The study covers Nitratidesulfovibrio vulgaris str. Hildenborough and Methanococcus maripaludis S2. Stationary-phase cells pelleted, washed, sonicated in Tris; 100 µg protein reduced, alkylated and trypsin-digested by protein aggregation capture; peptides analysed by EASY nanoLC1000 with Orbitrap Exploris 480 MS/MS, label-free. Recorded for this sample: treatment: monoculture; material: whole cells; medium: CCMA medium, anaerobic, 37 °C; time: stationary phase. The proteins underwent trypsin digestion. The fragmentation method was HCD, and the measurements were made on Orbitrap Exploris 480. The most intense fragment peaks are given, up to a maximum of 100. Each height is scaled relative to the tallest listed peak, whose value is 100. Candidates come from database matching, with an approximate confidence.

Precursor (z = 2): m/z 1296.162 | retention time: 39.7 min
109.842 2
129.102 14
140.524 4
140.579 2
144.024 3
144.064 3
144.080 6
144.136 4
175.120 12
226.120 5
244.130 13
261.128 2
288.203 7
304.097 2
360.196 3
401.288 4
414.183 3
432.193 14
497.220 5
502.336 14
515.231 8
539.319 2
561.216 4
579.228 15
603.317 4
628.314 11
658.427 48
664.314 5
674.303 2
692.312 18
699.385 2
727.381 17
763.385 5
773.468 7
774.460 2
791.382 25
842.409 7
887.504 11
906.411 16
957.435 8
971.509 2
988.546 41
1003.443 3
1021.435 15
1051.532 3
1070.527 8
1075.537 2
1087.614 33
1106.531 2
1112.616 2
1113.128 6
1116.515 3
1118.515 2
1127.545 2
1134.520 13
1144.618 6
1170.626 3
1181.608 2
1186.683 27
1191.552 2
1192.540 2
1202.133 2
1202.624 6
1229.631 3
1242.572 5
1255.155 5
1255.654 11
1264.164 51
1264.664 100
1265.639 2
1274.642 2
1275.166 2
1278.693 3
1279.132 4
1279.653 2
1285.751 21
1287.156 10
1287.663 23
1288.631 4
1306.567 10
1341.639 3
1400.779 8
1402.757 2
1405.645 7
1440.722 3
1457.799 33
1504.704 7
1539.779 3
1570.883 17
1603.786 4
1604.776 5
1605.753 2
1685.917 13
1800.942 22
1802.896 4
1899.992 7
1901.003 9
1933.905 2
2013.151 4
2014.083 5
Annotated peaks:
- y1 +R, 175.120
- y2 +L, 288.203
- y3 +I, 401.288
- y4 +T, 502.336
- y6 +GV, 658.427
- y8 +ND, 887.504
- y9 +T, 988.546
- y10 +V, 1087.614
- y11 +V, 1186.683
- y12 +V, 1285.751
- y13 +D, 1400.779
- y14 +G, 1457.799
- y15 +L, 1570.883
- y16 +D, 1685.917
- y17 +D, 1800.942
- y18 +V, 1899.992
- y21 2+ +KM(+15.99)L, 1144.618
- y22 2+ +D, 1202.133
- b3 +GMD, 304.097
- b4 +K, 432.193
- b5 +M(+15.99), 579.228
- b6 +L, 692.312
- b7 +V, 791.382
- b8 +D, 906.411
- b9 +D, 1021.435
- b10 +L, 1134.520
- b11 +G, 1191.552
- b12 +D, 1306.567
- b13 +V, 1405.645
- b14 +V, 1504.704
- b15 +V, 1603.786
- b18 +TND, 1933.905
- y21-CH4SO 2+, 1112.616
- b4-H2O, 414.183
- b5-CH4SO, 515.231
- b5-H2O, 561.216
- b6-CH4SO, 628.314
- b6-H2O, 674.303
- b7-CH4SO, 727.381
- b8-CH4SO, 842.409
- b9-CH4SO, 957.435
- b10-CH4SO, 1070.527
- b10-H2O, 1116.515
- b11-CH4SO, 1127.545
- b12-CH4SO, 1242.572
- b13-CH4SO, 1341.639
- b15-CH4SO, 1539.779
- a6, 664.314
- a7, 763.385
- a10, 1106.531
- precursor-CH4SO 2+, 1264.164
- precursor-H2O 2+, 1287.156
- int(DK), 244.130
- int(M(+15.99)L), 261.128
- int(M(+15.99)LV), 360.196
- precursor-CH4SO 2+ isotope, 1264.664
- precursor-H2O 2+ isotope, 1287.663
- b15 isotope, 1604.776
- y18 isotope, 1901.003
Likeliest peptide: GMDKM(+15.99)LVDDLGDVVVTNDGVTILR (99%)
Modifications: oxidation on M5
Share of listed intensity explained: 84%
Bond coverage: 20 of 23
Observed mass: 2590.309 Da
Stretches of unproven order: G1-M2, N17-D18, G19-V20